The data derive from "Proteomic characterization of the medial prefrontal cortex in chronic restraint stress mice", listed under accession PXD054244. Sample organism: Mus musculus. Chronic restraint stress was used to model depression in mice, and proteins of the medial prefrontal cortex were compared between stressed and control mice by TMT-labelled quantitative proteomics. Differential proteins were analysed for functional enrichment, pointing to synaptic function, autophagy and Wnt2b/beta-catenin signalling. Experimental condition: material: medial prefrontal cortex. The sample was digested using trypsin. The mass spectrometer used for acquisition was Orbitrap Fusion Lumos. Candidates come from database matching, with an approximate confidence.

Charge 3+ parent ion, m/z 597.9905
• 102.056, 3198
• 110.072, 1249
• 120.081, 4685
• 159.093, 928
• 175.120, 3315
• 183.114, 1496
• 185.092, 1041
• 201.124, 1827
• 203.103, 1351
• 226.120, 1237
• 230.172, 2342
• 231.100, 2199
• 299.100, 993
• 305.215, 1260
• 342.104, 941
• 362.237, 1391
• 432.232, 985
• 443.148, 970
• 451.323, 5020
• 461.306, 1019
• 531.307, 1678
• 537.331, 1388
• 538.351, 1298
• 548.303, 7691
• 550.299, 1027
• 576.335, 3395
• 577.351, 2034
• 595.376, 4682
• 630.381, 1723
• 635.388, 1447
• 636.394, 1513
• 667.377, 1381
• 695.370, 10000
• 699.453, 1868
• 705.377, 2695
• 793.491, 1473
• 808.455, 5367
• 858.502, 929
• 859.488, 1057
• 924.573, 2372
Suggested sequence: [+304.2071]-GVDEASADLVVWAR (high, 99%)
Precursor mass error: +0.5 ppm | Matched intensity: 22% | Bond coverage: 7 of 13 | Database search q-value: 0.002 | Source protein: Protein sidekick-2 (Sdk2, Q6V4S5) | Order taken from the database: A5-L9, V11-A13
Peak identities: 102.056 = immonium E, 159.093 = immonium W, 175.120 = y1, 305.215 = intact tag, 362.237 = b1, 461.306 = b2, 531.307 = y4, 576.335 = b3, 630.381 = y5, 705.377 = b4